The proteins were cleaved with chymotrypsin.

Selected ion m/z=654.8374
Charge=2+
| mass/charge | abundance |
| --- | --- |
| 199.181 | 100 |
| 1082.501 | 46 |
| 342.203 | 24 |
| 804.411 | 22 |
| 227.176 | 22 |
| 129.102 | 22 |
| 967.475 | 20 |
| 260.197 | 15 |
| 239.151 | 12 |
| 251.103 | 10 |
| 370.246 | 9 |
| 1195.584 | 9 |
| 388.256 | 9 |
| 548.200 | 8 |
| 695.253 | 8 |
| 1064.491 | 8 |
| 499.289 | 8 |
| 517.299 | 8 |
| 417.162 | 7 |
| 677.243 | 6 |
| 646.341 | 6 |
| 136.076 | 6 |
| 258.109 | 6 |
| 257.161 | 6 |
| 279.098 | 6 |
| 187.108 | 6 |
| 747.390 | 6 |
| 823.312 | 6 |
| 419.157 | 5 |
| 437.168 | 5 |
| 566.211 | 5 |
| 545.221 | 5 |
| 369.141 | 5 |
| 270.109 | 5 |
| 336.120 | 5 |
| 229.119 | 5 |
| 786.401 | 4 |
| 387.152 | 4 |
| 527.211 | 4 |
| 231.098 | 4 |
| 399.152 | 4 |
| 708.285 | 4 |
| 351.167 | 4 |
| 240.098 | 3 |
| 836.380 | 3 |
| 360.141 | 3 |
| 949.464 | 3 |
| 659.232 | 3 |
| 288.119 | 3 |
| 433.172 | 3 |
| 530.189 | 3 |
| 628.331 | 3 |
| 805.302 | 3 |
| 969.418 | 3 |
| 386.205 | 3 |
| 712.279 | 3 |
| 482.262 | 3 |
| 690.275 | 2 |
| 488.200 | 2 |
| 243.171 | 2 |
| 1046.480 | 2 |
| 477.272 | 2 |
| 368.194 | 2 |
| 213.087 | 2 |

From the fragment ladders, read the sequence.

With a charge of 2+, the precursor at m/z 654.8374 amounts to 1307.660 Da as a neutral molecule.

Here is the y series, read from the C-terminus and starting from water plus a proton (19.018):
y2 260.197: +241.179 = a gap that fits K + L/I (order open)
y3 388.256: +128.059 = Q
y4 517.299: +129.043 = E
y5 646.341: +129.042 = E
y6 747.390: +101.049 = T
y7 804.411: +57.021 = G
y8 967.475: +163.064 = Y
y9 1082.501: +115.026 = D
y10 1195.584: +113.083 = L/I
MH+ minus the last y ion: 113.08 = L/I

Start at 1.007 (a proton) and follow the b series from the N-terminus:
b2 227.176: +226.169 = a gap consistent with L/I + L/I
b3 342.203: +115.027 = D

From these steps alone: LLDYGTEEQ{241.179}. Each L may be isoleucine.

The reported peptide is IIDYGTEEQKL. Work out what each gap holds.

The gap of 241.179 is KL, calculated 241.179.
Its calculated mass is 1307.661 Da, and the precursor gives 1307.660.

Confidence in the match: confident
Assignments:
- 136.08: imm. Y
- 199.18: a2
- 213.09: internal TE-18
- 227.18: b2
- 229.12: internal ID
- 231.10: internal TE
- 240.10: internal EQ-18
- 243.17: y2-17
- 251.10: internal DY-28
- 257.16: internal QK
- 258.11: internal EQ
- 260.20: y2
- 270.11: internal GTE-18
- 279.10: internal DY
- 288.12: internal GTE
- 336.12: internal DYG
- 342.20: b3
- 360.14: internal TEE
- 368.19: internal EQK-18
- 369.14: internal EEQ-18
- 370.25: y3-18
- 386.21: internal EQK
- 387.15: internal EEQ
- 388.26: y3
- 417.16: internal GTEE
- 437.17: internal DYGT
- 488.20: internal TEEQ
- 499.29: y4-18
- 517.30: y4
- 628.33: y5-18
- 646.34: y5
- 747.39: y6
- 786.40: y7-18
- 804.41: y7
- 949.46: y8-18
- 967.48: y8
- 1064.49: y9-18
- 1082.50: y9
- 1195.58: y10